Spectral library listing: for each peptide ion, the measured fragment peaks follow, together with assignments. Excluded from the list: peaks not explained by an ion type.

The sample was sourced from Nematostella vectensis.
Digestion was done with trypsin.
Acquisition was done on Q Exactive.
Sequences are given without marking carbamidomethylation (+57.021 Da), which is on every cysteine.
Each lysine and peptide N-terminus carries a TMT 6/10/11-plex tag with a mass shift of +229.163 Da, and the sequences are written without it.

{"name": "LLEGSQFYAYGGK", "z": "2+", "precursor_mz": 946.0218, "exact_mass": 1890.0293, "peakList": [
  {"mz": 101.07, "intensity": 3, "label": "imm. Q"},
  {"mz": 120.08, "intensity": 6, "label": "imm. F"},
  {"mz": 136.08, "intensity": 7, "label": "imm. Y"},
  {"mz": 216.10, "intensity": 2, "label": "int. SQ"},
  {"mz": 230.17, "intensity": 100, "label": "tag ion"},
  {"mz": 315.26, "intensity": 22, "label": "a_1"},
  {"mz": 343.25, "intensity": 46, "label": "b_1"},
  {"mz": 376.27, "intensity": 15, "label": "y_1"},
  {"mz": 428.34, "intensity": 5, "label": "a_2"},
  {"mz": 433.30, "intensity": 13, "label": "y_2"},
  {"mz": 456.34, "intensity": 22, "label": "b_2"},
  {"mz": 490.32, "intensity": 30, "label": "y_3"},
  {"mz": 557.38, "intensity": 6, "label": "a_3"},
  {"mz": 585.38, "intensity": 22, "label": "b_3"},
  {"mz": 642.40, "intensity": 8, "label": "b_4"},
  {"mz": 653.38, "intensity": 24, "label": "y_4"},
  {"mz": 701.44, "intensity": 4, "label": "a_5"},
  {"mz": 711.42, "intensity": 1, "label": "b_5-H2O"},
  {"mz": 724.42, "intensity": 20, "label": "y_5"},
  {"mz": 729.43, "intensity": 10, "label": "b_5"},
  {"mz": 829.49, "intensity": 5, "label": "a_6"},
  {"mz": 839.48, "intensity": 2, "label": "b_6-H2O"},
  {"mz": 857.49, "intensity": 15, "label": "b_6"},
  {"mz": 887.48, "intensity": 12, "label": "y_6"},
  {"mz": 976.56, "intensity": 3, "label": "a_7"},
  {"mz": 1004.56, "intensity": 12, "label": "b_7"},
  {"mz": 1034.55, "intensity": 8, "label": "y_7"},
  {"mz": 1139.63, "intensity": 3, "label": "a_8"},
  {"mz": 1145.58, "intensity": 2, "label": "y_8-NH3"},
  {"mz": 1162.60, "intensity": 3, "label": "y_8"},
  {"mz": 1167.62, "intensity": 9, "label": "b_8"},
  {"mz": 1238.66, "intensity": 8, "label": "b_9"},
  {"mz": 1249.63, "intensity": 3, "label": "y_9"},
  {"mz": 1306.66, "intensity": 8, "label": "y_10"},
  {"mz": 1401.73, "intensity": 2, "label": "b_10"},
  {"mz": 1417.69, "intensity": 1, "label": "y_11-H2O"},
  {"mz": 1548.78, "intensity": 4, "label": "y_12"}
]}
Posterior probability: 0.99

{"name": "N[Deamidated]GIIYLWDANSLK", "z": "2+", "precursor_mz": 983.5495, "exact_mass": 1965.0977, "peakList": [
  {"mz": 136.08, "intensity": 11, "label": "imm. Y"},
  {"mz": 230.17, "intensity": 100, "label": "tag ion"},
  {"mz": 345.20, "intensity": 52, "label": "b_1"},
  {"mz": 376.27, "intensity": 61, "label": "y_1"},
  {"mz": 402.22, "intensity": 6, "label": "b_2"},
  {"mz": 487.31, "intensity": 5, "label": "a_3"},
  {"mz": 489.36, "intensity": 10, "label": "y_2"},
  {"mz": 515.30, "intensity": 13, "label": "b_3"},
  {"mz": 576.39, "intensity": 6, "label": "y_3"},
  {"mz": 600.39, "intensity": 5, "label": "a_4"},
  {"mz": 628.38, "intensity": 11, "label": "b_4"},
  {"mz": 673.40, "intensity": 4, "label": "y_4-NH3"},
  {"mz": 690.43, "intensity": 6, "label": "y_4"},
  {"mz": 761.47, "intensity": 13, "label": "y_5"},
  {"mz": 791.45, "intensity": 10, "label": "b_5"},
  {"mz": 876.49, "intensity": 5, "label": "y_6"},
  {"mz": 904.53, "intensity": 8, "label": "b_6"},
  {"mz": 1045.56, "intensity": 3, "label": "y_7-NH3"},
  {"mz": 1062.58, "intensity": 8, "label": "y_7"},
  {"mz": 1175.65, "intensity": 5, "label": "y_8"},
  {"mz": 1205.63, "intensity": 7, "label": "b_8"},
  {"mz": 1338.73, "intensity": 9, "label": "y_9"},
  {"mz": 1621.91, "intensity": 10, "label": "y_12"}
]}
Posterior probability: 0.90

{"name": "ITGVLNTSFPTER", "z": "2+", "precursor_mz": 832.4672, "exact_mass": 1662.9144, "peakList": [
  {"mz": 102.05, "intensity": 3, "label": "imm. E"},
  {"mz": 112.09, "intensity": 3, "label": "imm. R-NH3"},
  {"mz": 120.08, "intensity": 13, "label": "imm. F"},
  {"mz": 157.11, "intensity": 2, "label": "y_1-H2O"},
  {"mz": 158.09, "intensity": 5, "label": "y_1-NH3"},
  {"mz": 175.12, "intensity": 35, "label": "y_1"},
  {"mz": 230.17, "intensity": 100, "label": "tag ion"},
  {"mz": 287.13, "intensity": 2, "label": "y_2-NH3"},
  {"mz": 315.26, "intensity": 16, "label": "a_1"},
  {"mz": 343.25, "intensity": 24, "label": "b_1"},
  {"mz": 444.30, "intensity": 5, "label": "b_2"},
  {"mz": 473.33, "intensity": 5, "label": "a_3"},
  {"mz": 485.23, "intensity": 6, "label": "y_4-NH3"},
  {"mz": 501.32, "intensity": 5, "label": "b_3"},
  {"mz": 502.26, "intensity": 5, "label": "y_4"},
  {"mz": 572.39, "intensity": 4, "label": "a_4"},
  {"mz": 600.39, "intensity": 7, "label": "b_4"},
  {"mz": 632.30, "intensity": 3, "label": "y_5-NH3"},
  {"mz": 649.33, "intensity": 2, "label": "y_5"},
  {"mz": 713.47, "intensity": 4, "label": "b_5"},
  {"mz": 827.52, "intensity": 3, "label": "b_6"},
  {"mz": 951.45, "intensity": 2, "label": "y_8"},
  {"mz": 1015.60, "intensity": 2, "label": "b_8"},
  {"mz": 1064.53, "intensity": 3, "label": "y_9"},
  {"mz": 1220.62, "intensity": 2, "label": "y_11"},
  {"mz": 1321.67, "intensity": 6, "label": "y_12"}
]}
Posterior probability: 0.99

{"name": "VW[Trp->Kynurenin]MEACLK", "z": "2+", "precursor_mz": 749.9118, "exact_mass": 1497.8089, "peakList": [
  {"mz": 102.06, "intensity": 2, "label": "imm. E"},
  {"mz": 104.05, "intensity": 1, "label": "imm. M"},
  {"mz": 133.04, "intensity": 2, "label": "imm. C(cam)"},
  {"mz": 159.09, "intensity": 2, "label": "imm. W"},
  {"mz": 230.17, "intensity": 100, "label": "tag ion"},
  {"mz": 301.24, "intensity": 25, "label": "a_1"},
  {"mz": 322.12, "intensity": 1, "label": "int. W[Trp->Kynurenin]M"},
  {"mz": 329.24, "intensity": 26, "label": "b_1"},
  {"mz": 376.27, "intensity": 29, "label": "y_1"},
  {"mz": 451.16, "intensity": 1, "label": "int. W[Trp->Kynurenin]ME"},
  {"mz": 489.36, "intensity": 11, "label": "y_2"},
  {"mz": 519.31, "intensity": 24, "label": "b_2"},
  {"mz": 622.36, "intensity": 3, "label": "a_3"},
  {"mz": 649.39, "intensity": 15, "label": "y_3"},
  {"mz": 650.35, "intensity": 10, "label": "b_3"},
  {"mz": 720.43, "intensity": 19, "label": "y_4"},
  {"mz": 779.39, "intensity": 20, "label": "b_4"},
  {"mz": 822.44, "intensity": 2, "label": "a_5"},
  {"mz": 831.46, "intensity": 2, "label": "y_5-H2O"},
  {"mz": 849.47, "intensity": 14, "label": "y_5"},
  {"mz": 850.43, "intensity": 12, "label": "b_5"},
  {"mz": 980.51, "intensity": 15, "label": "y_6"},
  {"mz": 982.47, "intensity": 5, "label": "a_6"},
  {"mz": 1010.46, "intensity": 14, "label": "b_6"},
  {"mz": 1095.56, "intensity": 3, "label": "a_7"},
  {"mz": 1123.54, "intensity": 7, "label": "b_7"},
  {"mz": 1153.55, "intensity": 15, "label": "y_7-NH3"},
  {"mz": 1170.58, "intensity": 21, "label": "y_7"}
]}
Posterior probability: 0.90